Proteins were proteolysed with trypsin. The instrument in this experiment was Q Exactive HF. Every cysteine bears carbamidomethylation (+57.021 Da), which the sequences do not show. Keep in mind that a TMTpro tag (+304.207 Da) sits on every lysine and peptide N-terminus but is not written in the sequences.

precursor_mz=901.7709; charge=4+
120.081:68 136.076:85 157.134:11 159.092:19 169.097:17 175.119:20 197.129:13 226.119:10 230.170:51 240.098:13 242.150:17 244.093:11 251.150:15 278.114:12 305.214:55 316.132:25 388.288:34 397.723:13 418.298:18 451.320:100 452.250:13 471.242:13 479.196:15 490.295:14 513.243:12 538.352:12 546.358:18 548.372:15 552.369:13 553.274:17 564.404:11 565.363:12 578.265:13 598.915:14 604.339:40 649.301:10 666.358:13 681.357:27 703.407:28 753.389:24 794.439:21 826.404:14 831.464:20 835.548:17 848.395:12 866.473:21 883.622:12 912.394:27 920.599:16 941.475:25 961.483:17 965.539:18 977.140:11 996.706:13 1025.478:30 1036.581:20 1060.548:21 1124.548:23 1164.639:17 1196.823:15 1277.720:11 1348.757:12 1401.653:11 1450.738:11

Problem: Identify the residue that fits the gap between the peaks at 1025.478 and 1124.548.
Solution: The distance between the peaks is 99.070, which fits the residue mass of valine (V), 99.068.

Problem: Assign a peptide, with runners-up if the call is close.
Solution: M(+15.99)TDDELVYNIHLAVNFLVSLLKK, probability 99%

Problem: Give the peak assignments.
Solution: 120.081 is F immonium | 136.076 is Y immonium | 305.214 is whole tag | 451.320 is y_1 | 452.250 is b_1 | 598.915 is y_5++ | 826.404 is b_11++ | 835.548 is y_9++ | 848.395 is b_5-CH4SO | 883.622 is y_2 | 912.394 is b_5 | 920.599 is y_11++ | 961.483 is b_6-CH4SO | 977.140 is y_12++ | 996.706 is y_3 | 1025.478 is b_6 | 1060.548 is b_7-CH4SO | 1124.548 is b_7 | 1196.823 is y_5 | 1401.653 is b_9 | 1450.738 is b_10-CH4SO

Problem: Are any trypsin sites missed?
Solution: Yes: after K22 (1 in all).

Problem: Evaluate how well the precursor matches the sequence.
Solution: The calculated m/z is 901.7715, so the error is -0.6 ppm.

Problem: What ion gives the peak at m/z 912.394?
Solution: You are looking at b_5 at m/z 912.394, which corresponds to the first 5 residues (MTDDE), charge 1+.